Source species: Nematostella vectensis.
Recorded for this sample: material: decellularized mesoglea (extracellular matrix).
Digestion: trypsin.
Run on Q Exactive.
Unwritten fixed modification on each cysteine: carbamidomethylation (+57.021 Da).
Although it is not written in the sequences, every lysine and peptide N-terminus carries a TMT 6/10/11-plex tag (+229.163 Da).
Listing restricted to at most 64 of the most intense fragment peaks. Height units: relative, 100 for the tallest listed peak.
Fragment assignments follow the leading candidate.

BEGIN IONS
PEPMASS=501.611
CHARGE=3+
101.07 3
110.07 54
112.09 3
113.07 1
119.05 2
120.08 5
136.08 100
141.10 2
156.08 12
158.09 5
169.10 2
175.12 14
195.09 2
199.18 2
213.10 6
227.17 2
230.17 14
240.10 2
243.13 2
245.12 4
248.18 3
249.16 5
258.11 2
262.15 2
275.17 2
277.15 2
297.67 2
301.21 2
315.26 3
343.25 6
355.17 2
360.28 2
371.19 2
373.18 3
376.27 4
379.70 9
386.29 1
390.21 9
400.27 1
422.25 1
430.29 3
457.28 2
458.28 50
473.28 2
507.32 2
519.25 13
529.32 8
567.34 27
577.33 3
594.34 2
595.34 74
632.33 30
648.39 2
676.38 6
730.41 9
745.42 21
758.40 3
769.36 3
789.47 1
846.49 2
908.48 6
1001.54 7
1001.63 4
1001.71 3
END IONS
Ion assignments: {"y1+": 175.12, "y2+": 262.15, "y3+": 390.21, "y4+": 519.25, "y5+": 632.33, "y6+": 745.42, "y7+": 908.48, "b1+": 343.25, "b2+": 458.28, "b3+": 595.34, "b4+": 758.40, "b4++": 379.70, "y1-NH3+": 158.09, "y2-NH3+": 245.12, "y3-NH3+": 373.18, "b3-H2O+": 577.33, "a1+": 315.26, "a2+": 430.29, "a3+": 567.34, "a4+": 730.41, "internal LL-CO": 199.18, "internal LL": 227.17, "internal EQ-H2O": 240.10, "internal LE": 243.13, "internal YL-CO": 249.16, "internal EQ": 258.11, "internal YL": 277.15, "internal LEQ": 371.19, "Imm-Q": 101.07, "Imm-H": 110.07, "Imm-R-NH3": 112.09, "Imm-Y": 136.08, "intact tag": 230.17}
Peptide call: IDHYLLEQSR (confidence 0.99)
Modified residues: only the fixed ones; Calculated mass: 1501.8092 Da; Matched intensity: 83%; Bond coverage: 9 of 9; Species: Nematostella vectensis; Residues the ladder does not order: none